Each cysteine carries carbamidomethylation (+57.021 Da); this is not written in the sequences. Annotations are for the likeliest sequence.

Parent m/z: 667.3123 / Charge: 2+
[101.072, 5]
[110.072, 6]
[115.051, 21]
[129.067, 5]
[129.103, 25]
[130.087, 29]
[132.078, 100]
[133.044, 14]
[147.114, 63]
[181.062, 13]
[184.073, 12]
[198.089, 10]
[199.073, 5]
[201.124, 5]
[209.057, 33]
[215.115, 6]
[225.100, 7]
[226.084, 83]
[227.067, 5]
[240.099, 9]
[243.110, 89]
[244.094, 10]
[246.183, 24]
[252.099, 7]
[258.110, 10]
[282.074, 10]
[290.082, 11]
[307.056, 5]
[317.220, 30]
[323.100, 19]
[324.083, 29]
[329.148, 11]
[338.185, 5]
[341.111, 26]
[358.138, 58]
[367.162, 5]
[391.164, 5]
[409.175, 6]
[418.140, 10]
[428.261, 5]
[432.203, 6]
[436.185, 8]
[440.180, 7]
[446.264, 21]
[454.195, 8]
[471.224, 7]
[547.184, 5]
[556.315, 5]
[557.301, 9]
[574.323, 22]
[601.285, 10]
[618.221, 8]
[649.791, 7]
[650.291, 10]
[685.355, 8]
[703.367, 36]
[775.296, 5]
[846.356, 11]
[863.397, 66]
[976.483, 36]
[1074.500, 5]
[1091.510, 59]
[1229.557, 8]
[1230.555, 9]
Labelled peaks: 101.072 is immonium Q | 129.103 is y1-H2O | 130.087 is y1-NH3 | 133.044 is immonium C(cam) | 147.114 is y1 | 215.115 is a2 | 225.100 is b2-H2O | 226.084 is b2-NH3 | 243.110 is b2 | 244.094 is int. QD | 246.183 is y2 | 258.110 is int. Q[Deamidated]Q | 290.082 is int. CQ[Deamidated] | 317.220 is y3 | 329.148 is int. QEA | 341.111 is b3-NH3 | 358.138 is b3 | 418.140 is int. CQ[Deamidated]Q | 432.203 is y7++ | 446.264 is y4 | 454.195 is b4-NH3 | 471.224 is b4 | 547.184 is int. CQ[Deamidated]QE | 556.315 is y5-H2O | 557.301 is y5-NH3 | 574.323 is y5 | 601.285 is y10-H2O++ | 685.355 is y6-H2O | 703.367 is y6 | 863.397 is y7 | 976.483 is y8 | 1091.510 is y9
Candidate peptides:
- NQDLCQ[Deamidated]QEAVK | 99%
Mods: deamidation on Q6; Calculated monoisotopic mass: 1332.5980 Da; Taxon: Homo sapiens; Neutral mass: 1332.610 Da

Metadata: Organism: Homo sapiens. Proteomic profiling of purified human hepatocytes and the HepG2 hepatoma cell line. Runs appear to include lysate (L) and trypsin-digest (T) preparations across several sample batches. Conditions of this sample: method: Q Exactive, LC-MS/MS. The proteins underwent trypsin digestion. Fragmentation was done with HCD.